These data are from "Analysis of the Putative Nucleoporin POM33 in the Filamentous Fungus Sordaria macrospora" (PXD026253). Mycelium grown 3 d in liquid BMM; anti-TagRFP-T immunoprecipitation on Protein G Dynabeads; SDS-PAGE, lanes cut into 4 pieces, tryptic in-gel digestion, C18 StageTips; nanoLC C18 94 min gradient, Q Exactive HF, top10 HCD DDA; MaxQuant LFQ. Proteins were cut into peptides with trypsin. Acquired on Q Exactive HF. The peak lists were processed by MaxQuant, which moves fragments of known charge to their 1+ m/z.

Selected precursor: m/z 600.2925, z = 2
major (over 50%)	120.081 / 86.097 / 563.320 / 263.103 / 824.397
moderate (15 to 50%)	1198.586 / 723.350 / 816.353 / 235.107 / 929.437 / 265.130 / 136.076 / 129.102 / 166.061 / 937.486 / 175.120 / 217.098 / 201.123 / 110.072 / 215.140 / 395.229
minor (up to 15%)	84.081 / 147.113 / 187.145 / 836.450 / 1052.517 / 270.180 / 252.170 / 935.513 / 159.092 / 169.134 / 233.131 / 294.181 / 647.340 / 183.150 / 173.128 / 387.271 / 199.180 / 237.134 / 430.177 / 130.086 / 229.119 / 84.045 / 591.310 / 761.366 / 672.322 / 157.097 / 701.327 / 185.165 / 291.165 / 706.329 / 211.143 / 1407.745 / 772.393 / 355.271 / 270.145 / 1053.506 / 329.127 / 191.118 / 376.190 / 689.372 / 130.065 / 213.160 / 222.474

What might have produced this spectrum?
- FDLTC[Carbamidomethyl]PATFK (prob. 99%)

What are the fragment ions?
[(120.081, "immonium F"), (86.097, "immonium L/I"), (563.320, "y(5)"), (263.103, "b(2)"), (824.397, "y(7)"), (723.350, "y(6)"), (235.107, "a(2)"), (129.102, "y(1)-H2O"), (937.486, "y(8)"), (201.123, "int(DL-CO)"), (215.140, "int(LT)"), (395.229, "y(3)"), (84.081, "immonium K-NH3"), (147.113, "y(1)"), (187.145, "int(LT-CO)"), (1052.517, "y(9)"), (294.181, "y(2)"), (430.177, "int(TC[Carbamidomethyl]PA)"), (130.086, "y(1)-NH3"), (229.119, "int(DL)"), (706.329, "y(6)-NH3"), (270.145, "int(PAT)"), (329.127, "int(C[Carbamidomethyl]PA)"), (376.190, "b(3)")]

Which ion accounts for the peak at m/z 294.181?
The ion at m/z 294.181 is y(2), corresponding to the last 2 residues (FK), charge 1+.

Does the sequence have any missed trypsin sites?
Count: 0.

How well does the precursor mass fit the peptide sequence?
The error is +1.0 ppm, given a calculated m/z of 600.2919.

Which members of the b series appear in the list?
b2 and b3.